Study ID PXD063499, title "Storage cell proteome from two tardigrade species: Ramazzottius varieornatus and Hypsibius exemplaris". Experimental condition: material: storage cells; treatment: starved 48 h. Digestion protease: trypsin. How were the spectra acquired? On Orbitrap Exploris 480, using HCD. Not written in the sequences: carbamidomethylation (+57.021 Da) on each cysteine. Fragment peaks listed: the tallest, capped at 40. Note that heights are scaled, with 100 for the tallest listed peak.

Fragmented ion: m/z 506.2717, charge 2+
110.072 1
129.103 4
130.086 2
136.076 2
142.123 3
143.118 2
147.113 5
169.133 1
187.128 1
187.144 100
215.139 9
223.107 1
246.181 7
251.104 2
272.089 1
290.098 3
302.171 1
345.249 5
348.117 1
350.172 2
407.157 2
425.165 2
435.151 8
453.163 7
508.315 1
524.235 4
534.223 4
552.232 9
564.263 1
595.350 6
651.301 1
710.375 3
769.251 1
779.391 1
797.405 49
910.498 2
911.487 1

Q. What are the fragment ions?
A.
y1 +K 147.11
y2 +V 246.18
y3 +V 345.25
y4 +Y 508.32
y5 +S 595.35
y6 +D 710.38
y7 +S 797.41
y8 +I 910.50
b2 +TI 215.14
b3 +S 302.17
y1-H2O 129.10
y1-NH3 130.09
y7-H2O 779.39
a2 187.14
SY-CO internal 223.11
SY internal 251.10
SDS-H2O internal 272.09
SDS internal 290.10
SYV internal 350.17
SDSY internal 453.16
immonium Y 136.08

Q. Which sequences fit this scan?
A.
- TISDSYVVK | 99%